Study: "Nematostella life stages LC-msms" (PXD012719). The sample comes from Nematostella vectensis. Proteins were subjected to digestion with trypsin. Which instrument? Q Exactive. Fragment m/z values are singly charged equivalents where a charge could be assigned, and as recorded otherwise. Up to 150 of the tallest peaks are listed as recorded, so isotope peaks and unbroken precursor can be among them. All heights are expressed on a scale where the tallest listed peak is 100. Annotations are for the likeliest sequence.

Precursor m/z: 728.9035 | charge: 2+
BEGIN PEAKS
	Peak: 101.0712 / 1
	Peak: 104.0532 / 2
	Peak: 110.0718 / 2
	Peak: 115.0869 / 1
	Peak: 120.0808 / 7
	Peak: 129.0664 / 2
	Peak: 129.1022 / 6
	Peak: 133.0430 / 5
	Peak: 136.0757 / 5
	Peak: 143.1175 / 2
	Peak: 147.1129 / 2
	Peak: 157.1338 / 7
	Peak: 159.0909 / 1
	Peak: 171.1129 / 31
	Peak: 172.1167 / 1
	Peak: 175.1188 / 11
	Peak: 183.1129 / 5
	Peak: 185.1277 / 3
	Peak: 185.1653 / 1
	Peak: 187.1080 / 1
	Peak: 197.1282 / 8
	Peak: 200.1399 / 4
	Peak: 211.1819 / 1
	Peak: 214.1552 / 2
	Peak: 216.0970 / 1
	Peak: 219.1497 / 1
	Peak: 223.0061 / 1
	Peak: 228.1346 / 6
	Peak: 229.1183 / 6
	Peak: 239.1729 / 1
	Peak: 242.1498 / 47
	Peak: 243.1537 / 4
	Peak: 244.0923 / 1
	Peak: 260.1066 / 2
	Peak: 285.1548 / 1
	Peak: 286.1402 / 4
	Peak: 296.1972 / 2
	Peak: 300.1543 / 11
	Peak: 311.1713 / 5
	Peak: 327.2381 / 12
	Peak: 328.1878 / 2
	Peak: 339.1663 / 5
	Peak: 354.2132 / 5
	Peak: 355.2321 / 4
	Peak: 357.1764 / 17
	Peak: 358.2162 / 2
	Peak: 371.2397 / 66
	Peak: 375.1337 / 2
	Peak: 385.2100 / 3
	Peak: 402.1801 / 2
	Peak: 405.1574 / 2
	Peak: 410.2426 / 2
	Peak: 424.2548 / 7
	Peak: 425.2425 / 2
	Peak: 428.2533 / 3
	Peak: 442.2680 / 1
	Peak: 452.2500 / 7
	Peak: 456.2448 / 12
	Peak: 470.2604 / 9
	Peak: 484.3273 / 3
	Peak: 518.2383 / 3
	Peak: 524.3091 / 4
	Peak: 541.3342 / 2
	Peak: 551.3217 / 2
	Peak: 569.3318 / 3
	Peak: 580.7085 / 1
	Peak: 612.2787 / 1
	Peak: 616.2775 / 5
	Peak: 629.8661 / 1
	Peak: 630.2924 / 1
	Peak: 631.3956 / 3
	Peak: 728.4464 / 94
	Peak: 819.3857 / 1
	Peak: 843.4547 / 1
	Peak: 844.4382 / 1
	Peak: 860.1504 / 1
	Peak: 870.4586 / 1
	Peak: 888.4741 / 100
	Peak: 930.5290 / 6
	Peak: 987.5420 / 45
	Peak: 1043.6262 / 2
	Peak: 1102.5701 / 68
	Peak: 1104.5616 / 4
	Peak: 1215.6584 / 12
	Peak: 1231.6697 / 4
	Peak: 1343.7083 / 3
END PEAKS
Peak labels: y(1) +R = 175.1188 | y(3) +PV = 371.2397 | y(4) +I = 484.3273 | y(5) +F = 631.3956 | y(7) +C[Carbamidomethyl]P = 888.4741 | y(8) +V = 987.5420 | y(9) +D = 1102.5701 | y(10) +L = 1215.6584 | y(12) +GA = 1343.7083 | b(2) +LG = 171.1129 | b(3) +A = 242.1498 | b(4) +L = 355.2321 | b(5) +D = 470.2604 | b(6) +V = 569.3318 | y(3)-NH3 = 354.2132 | b(5)-H2O = 452.2500 | b(6)-H2O = 551.3217 | a(2) = 143.1175 | a(3) = 214.1552 | a(4) = 327.2381 | a(5) = 442.2680 | a(6) = 541.3342 | int. GA-CO = 101.0712 | int. GA = 129.0664 | int. AL-CO = 157.1338 | int. AL = 185.1277 | int. PV = 197.1282 | int. LD = 229.1183 | int. VC[Carbamidomethyl] = 260.1066 | int. ALD = 300.1543 | int. LDV = 328.1878 | int. GALD = 357.1764 | int. DVC[Carbamidomethyl] = 375.1337 | int. C[Carbamidomethyl]PF = 405.1574 | imm(F) = 120.0808 | imm(C(cam)) = 133.0430 | b(2) M+1 = 172.1167 | b(3) M+1 = 243.1537
ID: LGALDVC[Carbamidomethyl]PFIPVR
Confidence: near certain
Next best: -
Modified residues: carbamidomethylation on C7
Chemical formula: C67H109N17O17S
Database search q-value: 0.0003
Species: Nematostella vectensis
Measured neutral mass: 1455.792 Da
Order not shown by the fragments: C7-P8, P11-V12